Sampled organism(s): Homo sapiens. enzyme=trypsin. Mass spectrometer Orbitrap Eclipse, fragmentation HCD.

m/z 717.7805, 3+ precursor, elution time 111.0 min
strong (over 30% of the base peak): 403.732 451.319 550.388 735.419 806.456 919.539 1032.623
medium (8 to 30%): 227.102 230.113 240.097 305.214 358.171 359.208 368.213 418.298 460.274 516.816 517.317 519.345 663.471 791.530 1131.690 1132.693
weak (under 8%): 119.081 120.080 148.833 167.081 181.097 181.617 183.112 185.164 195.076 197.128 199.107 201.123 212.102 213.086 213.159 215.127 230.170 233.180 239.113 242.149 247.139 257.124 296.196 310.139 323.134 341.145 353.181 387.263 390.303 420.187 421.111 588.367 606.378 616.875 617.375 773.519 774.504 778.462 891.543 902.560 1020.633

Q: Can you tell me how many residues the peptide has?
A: Length: 14 residues.

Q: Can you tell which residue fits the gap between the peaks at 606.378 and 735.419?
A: The observed gap, 129.041, agrees with the residue mass of glutamate (E), 129.043.

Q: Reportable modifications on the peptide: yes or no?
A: Yes, specifically a TMTpro tag on the N-terminus and a TMTpro tag on K14.

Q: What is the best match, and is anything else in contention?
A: [TMTpro]-ITSEALLVTQQLVK[TMTpro] - high, 99%

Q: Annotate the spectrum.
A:
* 183.112 = int VT-H2O
* 185.164 = int LV-CO
* 201.123 = int VT
* 212.102 = int TQ-H2O
* 213.159 = int LV
* 230.113 = int TQ
* 242.149 = int QL
* 257.124 = int QQ
* 305.214 = tag ion
* 358.171 = int TQQ
* 390.303 = a(1)
* 418.298 = b(1)
* 451.319 = y(1)
* 519.345 = b(2)
* 550.388 = y(2)
* 588.367 = b(3)-H2O
* 606.378 = b(3)
* 663.471 = y(3)
* 735.419 = b(4)
* 773.519 = y(4)-H2O
* 774.504 = y(4)-NH3
* 778.462 = a(5)
* 791.530 = y(4)
* 806.456 = b(5)
* 891.543 = a(6)
* 902.560 = y(5)-NH3
* 919.539 = b(6)
* 1020.633 = y(6)
* 1032.623 = b(7)
* 1131.690 = b(8)
* 1132.693 = b(8) 13C